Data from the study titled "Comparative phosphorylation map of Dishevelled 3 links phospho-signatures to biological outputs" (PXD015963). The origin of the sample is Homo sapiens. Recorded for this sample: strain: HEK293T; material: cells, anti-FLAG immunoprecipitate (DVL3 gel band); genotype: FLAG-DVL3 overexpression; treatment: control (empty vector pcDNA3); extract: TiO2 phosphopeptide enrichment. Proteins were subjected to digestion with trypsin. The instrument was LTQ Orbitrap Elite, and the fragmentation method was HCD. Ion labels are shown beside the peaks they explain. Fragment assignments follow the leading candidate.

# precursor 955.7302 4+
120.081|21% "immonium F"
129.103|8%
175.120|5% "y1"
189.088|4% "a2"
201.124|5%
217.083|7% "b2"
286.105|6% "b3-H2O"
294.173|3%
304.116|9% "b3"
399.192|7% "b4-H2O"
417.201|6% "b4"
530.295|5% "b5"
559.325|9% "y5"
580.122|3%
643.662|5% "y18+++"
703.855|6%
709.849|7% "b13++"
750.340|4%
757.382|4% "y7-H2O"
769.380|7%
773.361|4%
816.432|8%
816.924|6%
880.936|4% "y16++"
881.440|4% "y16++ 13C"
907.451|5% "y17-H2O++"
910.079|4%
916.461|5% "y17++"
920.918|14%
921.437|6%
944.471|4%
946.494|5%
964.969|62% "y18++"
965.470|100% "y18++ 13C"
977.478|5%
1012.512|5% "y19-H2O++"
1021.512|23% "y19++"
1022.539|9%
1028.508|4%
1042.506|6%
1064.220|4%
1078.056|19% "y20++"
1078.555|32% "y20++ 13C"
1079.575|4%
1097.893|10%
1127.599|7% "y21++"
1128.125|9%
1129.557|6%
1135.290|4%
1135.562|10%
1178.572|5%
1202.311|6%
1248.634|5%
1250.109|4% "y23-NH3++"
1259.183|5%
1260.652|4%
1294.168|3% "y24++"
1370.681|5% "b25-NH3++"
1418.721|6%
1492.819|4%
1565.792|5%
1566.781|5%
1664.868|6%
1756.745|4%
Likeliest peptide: SESIITQSEEKADFVIIPAEGIENRTEGTDSPLSR at M+1
Assignment confidence: very likely, 90%
Molecular formula: C162H264N44O62; Calculated monoisotopic mass: 3817.8858 Da; Intensity explained: 64%; Precursor neutral mass: 3818.892 Da (M+1 peak); Order not shown by the fragments: S1-E2, T6-K11, A12-D13, E20-D30, S31-S34